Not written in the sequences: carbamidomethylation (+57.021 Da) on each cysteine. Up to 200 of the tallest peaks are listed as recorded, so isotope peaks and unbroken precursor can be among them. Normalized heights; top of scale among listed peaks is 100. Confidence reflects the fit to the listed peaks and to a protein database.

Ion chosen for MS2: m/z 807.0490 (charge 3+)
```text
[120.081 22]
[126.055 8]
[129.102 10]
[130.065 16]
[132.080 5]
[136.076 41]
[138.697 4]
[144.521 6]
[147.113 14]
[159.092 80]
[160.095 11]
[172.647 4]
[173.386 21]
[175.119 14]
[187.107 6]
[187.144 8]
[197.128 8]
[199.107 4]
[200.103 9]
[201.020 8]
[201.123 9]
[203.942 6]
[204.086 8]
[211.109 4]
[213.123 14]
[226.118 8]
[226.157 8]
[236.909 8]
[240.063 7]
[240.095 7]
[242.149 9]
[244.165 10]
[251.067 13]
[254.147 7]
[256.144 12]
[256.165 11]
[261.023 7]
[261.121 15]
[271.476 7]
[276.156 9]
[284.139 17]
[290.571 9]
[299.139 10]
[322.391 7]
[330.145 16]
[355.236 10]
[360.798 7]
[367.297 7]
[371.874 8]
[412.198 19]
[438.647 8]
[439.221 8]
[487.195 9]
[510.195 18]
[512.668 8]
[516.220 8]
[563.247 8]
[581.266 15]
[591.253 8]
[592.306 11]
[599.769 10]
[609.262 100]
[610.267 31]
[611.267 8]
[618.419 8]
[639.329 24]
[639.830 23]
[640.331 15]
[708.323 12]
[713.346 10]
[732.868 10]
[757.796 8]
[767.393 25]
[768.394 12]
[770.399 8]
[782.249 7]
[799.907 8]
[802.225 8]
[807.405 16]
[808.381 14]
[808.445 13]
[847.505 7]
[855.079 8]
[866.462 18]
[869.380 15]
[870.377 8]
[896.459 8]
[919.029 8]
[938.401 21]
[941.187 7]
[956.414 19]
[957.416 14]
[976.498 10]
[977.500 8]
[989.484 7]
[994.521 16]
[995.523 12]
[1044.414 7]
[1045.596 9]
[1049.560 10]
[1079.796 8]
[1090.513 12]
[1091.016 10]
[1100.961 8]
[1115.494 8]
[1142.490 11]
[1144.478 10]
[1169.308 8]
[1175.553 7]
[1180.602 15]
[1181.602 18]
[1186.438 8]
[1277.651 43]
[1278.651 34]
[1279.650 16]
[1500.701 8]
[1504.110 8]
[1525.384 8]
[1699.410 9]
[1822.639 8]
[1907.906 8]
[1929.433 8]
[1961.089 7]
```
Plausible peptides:
  HGEDAVPYSWPWQVSLQYEK, probability 99%
Theoretical neutral mass: 2418.1281 Da
Precursor mass error: -1.2 ppm
Backbone bonds with an ion: 13 of 19
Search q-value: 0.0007
Order not fixed by the main ion series: H1-A5, P7-Y8, S15-L16
Ion assignments: y1-H2O+ 129.102; imm(Y) 136.076; y1+ 147.113; imm(W) 159.092; imm(W) isotope 160.095; internal VS 187.107; internal VP 197.128; internal SL 201.123; y3-H2O++ 211.109; internal LQ 242.149; y2+ 276.156; y4++ 284.139; internal PWQ 412.198; y3+ 439.221; b5+ 510.195; a6+ 581.266; b6-H2O+ 591.253; b6+ 609.262; b6+ isotope 610.267; b6+ 2nd isotope 611.267; y10++ 639.329; y10++ isotope 639.830; y10++ 2nd isotope 640.331; y6+ 767.393; y6+ isotope 768.394; y7+ 866.462; b8+ 869.380; b8+ isotope 870.377; b9-H2O+ 938.401; b9+ 956.414; b9+ isotope 957.416; y8+ 994.521; y8+ isotope 995.523; b10+ 1142.490; y9+ 1180.602; y9+ isotope 1181.602; y10+ 1277.651; y10+ isotope 1278.651; y10+ 2nd isotope 1279.650

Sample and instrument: Conditions of this sample: organism: human gut microbiota; material: fecal microbes (stool). Enzyme: trypsin. Mass spectrometer: Orbitrap Fusion. Fragmentation method: HCD.